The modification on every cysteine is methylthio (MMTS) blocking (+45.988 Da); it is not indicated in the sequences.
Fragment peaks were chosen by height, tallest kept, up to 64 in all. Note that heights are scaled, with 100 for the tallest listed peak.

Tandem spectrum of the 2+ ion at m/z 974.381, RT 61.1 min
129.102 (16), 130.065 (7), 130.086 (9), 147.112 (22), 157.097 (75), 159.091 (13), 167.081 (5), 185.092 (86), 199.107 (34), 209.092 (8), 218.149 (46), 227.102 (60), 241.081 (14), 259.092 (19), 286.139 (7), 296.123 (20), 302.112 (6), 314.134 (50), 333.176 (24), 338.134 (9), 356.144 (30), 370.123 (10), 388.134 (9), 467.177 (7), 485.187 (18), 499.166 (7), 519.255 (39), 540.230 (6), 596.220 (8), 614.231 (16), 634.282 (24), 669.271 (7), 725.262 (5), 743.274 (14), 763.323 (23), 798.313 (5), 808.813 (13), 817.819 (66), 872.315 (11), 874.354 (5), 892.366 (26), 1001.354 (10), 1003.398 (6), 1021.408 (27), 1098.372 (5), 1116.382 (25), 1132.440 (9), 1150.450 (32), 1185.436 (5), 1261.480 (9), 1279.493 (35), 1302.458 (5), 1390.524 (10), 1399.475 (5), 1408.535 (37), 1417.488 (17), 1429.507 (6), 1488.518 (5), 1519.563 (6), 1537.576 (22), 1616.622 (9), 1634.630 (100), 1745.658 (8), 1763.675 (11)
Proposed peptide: SPEPEEEEEEEDWDAK - 99%
Calculated monoisotopic mass: 1946.7541 Da
Intensity explained: 91%
Bonds covered: 14 of 15
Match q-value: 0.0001
Fragment ions:
  147.112 y1
  218.149 y2
  333.176 y3
  519.255 y4
  634.282 y5
  763.323 y6
  892.366 y7
  1021.408 y8
  1150.450 y9
  1279.493 y10
  1408.535 y11
  1537.576 y12
  1634.630 y13
  817.819 y13^2
  1763.675 y14
  185.092 b2
  314.134 b3
  540.230 b5
  669.271 b6
  798.313 b7
  1185.436 b10
  1429.507 b12
  129.102 y1-18
  130.086 y1-17
  874.354 y7-18
  1003.398 y8-18
  1132.440 y9-18
  1261.480 y10-18
  1390.524 y11-18
  1519.563 y12-18
  1616.622 y13-18
  808.813 y13-18^2
  1745.658 y14-18
  167.081 b2-18
  296.123 b3-18
  157.097 a2
  286.139 a3
  199.107 int. PE-28
  209.092 int. PE-18
  227.102 int. PE
  241.081 int. EE-18
  259.092 int. EE
  302.112 int. DW
  338.134 int. EPE-18
  356.144 int. EPE
  370.123 int. EEE-18
  388.134 int. EEE
  485.187 int. EPEE
  614.231 int. PEEEE
  743.274 int. PEEEEE
  159.091 W immonium

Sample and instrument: Organism(s): Marchantia polymorpha. Protease: trypsin. Setup: Orbitrap Exploris 480, HCD.